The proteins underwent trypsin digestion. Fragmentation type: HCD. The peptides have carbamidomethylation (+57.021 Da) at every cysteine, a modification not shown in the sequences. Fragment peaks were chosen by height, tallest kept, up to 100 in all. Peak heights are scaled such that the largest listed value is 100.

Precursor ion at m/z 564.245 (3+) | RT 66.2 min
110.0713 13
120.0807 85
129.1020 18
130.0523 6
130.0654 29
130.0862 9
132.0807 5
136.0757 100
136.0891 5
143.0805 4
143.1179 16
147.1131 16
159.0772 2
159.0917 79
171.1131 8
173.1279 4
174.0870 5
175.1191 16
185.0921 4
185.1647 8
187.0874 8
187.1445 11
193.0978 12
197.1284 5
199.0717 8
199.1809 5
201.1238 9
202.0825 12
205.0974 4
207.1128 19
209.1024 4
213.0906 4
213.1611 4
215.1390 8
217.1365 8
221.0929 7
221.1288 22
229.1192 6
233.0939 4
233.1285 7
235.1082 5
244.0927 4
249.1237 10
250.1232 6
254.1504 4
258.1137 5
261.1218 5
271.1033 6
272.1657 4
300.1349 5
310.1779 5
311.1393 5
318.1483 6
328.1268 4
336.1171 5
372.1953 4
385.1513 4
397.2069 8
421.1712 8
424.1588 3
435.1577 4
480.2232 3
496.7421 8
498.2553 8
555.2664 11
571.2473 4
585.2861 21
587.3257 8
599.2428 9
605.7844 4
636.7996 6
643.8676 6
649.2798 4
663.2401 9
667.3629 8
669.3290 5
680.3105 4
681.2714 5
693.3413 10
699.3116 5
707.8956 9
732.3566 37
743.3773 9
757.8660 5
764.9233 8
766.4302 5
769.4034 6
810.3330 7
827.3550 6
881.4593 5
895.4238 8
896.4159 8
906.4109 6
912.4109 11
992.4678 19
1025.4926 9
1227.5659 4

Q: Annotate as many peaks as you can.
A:
mz,ion
120.08,Imm-F
129.10,y1-H2O
130.05,b1
130.09,y1-NH3
136.08,Imm-Y
147.11,y1
199.07,b2-H2O
310.18,y2
336.12,int(GYD)
397.21,y3
421.17,b4
496.74,y8 2+
498.26,y4
585.29,y5
732.36,y6
895.42,y7
992.47,y8

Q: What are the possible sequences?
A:
1) [Acetyl]-SSFGYDPYFSTSYK - 0.99

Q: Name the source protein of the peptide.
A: Neurofilament light polypeptide (Nefl, P08551, Mus musculus), residues 2 to 15.